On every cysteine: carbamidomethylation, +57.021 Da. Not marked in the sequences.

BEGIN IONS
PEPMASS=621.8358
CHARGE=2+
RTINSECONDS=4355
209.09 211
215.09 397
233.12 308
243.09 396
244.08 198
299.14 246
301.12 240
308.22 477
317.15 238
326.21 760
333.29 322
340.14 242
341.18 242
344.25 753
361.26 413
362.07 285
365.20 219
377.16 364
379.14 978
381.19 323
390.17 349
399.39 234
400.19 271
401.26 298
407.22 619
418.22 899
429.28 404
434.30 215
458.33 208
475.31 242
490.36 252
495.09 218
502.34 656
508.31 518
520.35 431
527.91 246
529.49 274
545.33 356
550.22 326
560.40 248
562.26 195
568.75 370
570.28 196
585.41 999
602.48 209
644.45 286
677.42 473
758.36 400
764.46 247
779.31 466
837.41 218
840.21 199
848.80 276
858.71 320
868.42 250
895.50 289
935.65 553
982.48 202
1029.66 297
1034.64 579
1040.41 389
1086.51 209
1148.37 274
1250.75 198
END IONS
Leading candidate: AHVSGFPLGTTR 90%
Mass error: +4.3 ppm | Explained intensity: 12% | Measured neutral mass: 1241.657 Da
Peak identities:
  209.09 b(2)+
  308.22 b(3)+
  377.16 y(3)+
  434.30 y(4)+ or b(5)-H2O+
  644.45 y(6)+
  935.65 y(9)+
  1034.64 y(10)+

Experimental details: Organism(s): Leishmania donovani. Recorded for this sample: strain: HU3; material: promastigote cells; time: mid-logarithmic growth phase; medium: RPMI with 10% fetal bovine serum and hemin. Enzymatic digestion was performed using trypsin. The peptides were measured on LTQ Orbitrap Velos. Fragments were measured at unit resolution, so match them within 0.5 m/z.